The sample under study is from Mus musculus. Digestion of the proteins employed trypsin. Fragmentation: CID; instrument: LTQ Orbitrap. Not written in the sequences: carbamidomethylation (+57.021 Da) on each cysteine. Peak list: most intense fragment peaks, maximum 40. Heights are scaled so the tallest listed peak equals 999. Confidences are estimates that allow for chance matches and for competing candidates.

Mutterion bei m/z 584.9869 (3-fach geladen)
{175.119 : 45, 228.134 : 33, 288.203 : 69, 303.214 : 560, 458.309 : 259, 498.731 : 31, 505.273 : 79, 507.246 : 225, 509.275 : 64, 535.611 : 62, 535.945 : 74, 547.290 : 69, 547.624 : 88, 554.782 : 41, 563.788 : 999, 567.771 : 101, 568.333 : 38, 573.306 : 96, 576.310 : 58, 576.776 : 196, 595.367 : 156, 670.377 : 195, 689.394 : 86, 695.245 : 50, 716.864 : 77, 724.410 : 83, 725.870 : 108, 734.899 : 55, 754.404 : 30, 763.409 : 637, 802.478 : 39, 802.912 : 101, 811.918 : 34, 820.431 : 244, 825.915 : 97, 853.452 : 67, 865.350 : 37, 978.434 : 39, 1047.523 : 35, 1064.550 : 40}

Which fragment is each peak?
* 175.119 = y1 +R
* 303.214 = y2 +K
* 505.273 = y4 +SD
* 576.310 = y5 +A
* 689.394 = y6 +L
* 802.478 = y7 +I
* 670.377 = y11²⁺
* 734.899 = y12²⁺ +E
* 763.409 = y13²⁺ +G
* 509.275 = y13³⁺
* 820.431 = y14²⁺ +N
* 547.290 = y14³⁺
* 228.134 = b2 +IN
* 1064.550 = b9
* 725.870 = b13²⁺
* 568.333 = y10-H2O²⁺
* 754.404 = y13-H2O²⁺
* 811.918 = y14-NH3²⁺
* 1047.523 = b9-NH3
* 716.864 = b13-H2O²⁺
* 547.624 = y14³⁺ isotope

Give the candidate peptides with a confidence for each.
INGEWHTIILASDKR, 99%